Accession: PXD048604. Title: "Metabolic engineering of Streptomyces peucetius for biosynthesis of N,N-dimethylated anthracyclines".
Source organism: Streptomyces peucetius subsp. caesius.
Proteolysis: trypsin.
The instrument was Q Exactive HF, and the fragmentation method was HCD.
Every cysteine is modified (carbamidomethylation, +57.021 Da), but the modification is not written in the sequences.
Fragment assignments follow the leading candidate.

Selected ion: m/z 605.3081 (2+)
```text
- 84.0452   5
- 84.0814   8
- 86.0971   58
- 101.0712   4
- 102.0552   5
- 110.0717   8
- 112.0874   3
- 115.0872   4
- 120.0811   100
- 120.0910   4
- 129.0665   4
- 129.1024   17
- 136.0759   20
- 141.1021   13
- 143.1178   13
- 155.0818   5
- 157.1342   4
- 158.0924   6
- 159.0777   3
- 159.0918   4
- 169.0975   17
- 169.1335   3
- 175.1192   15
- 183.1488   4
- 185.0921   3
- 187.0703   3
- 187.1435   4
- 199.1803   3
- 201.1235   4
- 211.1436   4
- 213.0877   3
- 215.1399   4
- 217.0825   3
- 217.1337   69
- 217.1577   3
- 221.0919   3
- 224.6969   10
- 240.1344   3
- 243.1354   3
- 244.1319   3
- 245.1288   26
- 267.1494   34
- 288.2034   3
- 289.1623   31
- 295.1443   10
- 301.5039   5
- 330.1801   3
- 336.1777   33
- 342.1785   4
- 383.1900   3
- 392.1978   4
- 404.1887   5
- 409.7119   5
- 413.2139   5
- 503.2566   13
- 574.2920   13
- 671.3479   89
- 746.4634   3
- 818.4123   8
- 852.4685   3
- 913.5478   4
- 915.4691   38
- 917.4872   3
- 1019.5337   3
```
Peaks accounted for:
175.1192 y1 +R
289.1623 y3 +GG
404.1887 y4 +D
503.2566 y5 +V
574.2920 y6 +A
671.3479 y7 +P
336.1777 y7++
818.4123 y8 +F
409.7119 y8++
915.4691 y9 +P
295.1443 b2 +FF
392.1978 b3 +P
158.0924 y1-NH3
267.1494 a2
141.1021 int. PA-CO
169.0975 int. PA
217.1337 int. FP-CO
245.1288 int. FP
342.1785 int. PFP
383.1900 int. PAVD
112.0874 R-NH3 immonium
120.0811 F immonium
Candidates, best first:
  FFPFPAVDGGR, probability 0.99
Modifications: none; Theoretical neutral mass: 1208.5978 Da; Backbone bonds with an ion: 8 of 10; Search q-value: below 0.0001; Order not shown by the fragments: none